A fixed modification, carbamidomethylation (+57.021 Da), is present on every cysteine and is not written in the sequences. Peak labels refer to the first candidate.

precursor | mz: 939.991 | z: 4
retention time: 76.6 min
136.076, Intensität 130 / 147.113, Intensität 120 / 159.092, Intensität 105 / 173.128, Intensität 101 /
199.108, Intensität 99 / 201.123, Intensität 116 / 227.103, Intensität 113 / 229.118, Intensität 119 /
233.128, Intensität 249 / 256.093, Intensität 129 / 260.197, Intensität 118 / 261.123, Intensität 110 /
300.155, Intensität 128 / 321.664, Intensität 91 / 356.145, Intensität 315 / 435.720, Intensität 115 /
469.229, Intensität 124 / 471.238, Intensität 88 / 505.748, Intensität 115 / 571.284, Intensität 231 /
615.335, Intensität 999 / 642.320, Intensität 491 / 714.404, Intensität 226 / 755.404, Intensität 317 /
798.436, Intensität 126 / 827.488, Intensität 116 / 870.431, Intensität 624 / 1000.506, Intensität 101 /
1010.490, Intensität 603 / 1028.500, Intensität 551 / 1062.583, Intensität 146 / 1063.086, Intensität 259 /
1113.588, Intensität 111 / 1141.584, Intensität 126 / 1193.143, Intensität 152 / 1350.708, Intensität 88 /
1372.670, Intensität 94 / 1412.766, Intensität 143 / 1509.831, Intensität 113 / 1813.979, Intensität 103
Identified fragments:
136.076	imm(Y)
147.113	y1
159.092	imm(W)
173.128	internal SI-28
199.108	internal PT
201.123	internal SI
227.103	internal PE
229.118	internal LD
233.128	internal PY-28
260.197	y2
261.123	internal PY
300.155	internal ALD
321.664	b6(2+)
356.145	internal PEE
435.720	b8(2+)
469.229	internal PEEI
471.238	b9(2+)
505.748	b10-18(2+)
571.284	b5
615.335	y5
642.320	b6
714.404	y6
755.404	b7
827.488	y7
870.431	b8
1000.506	a10
1010.490	b10-18
1028.500	b10
1062.583	y18(2+)
1063.086	y18(2+)+i
1113.588	a11
1141.584	b11
1372.670	b14
1412.766	y12
Call: RGDEIALDASISGSPYPTITWIKDENVIVPEEIK via the M+1 peak (confidence 90%)
Modified residues: none; Calculated monoisotopic mass: 3754.9305 Da; Bonds covered: 15 of 33; From protein: Titin (TTN, Q8WZ42); Organism: Homo sapiens; Order not shown by the fragments: R1-I5, S12-S14, P15-Y16, P17-I22, K23-V27, P30-E32

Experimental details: Derived from Homo sapiens. Experimental condition: clinical group: histologically normal; time: fetal; material: heart; extract: SDS-PAGE gel protein fractionation; method: gel fractionation, LTQ Orbitrap Velos; fraction: 05. Peptides were produced with trypsin as the protease. Spectra were acquired by HCD fragmentation.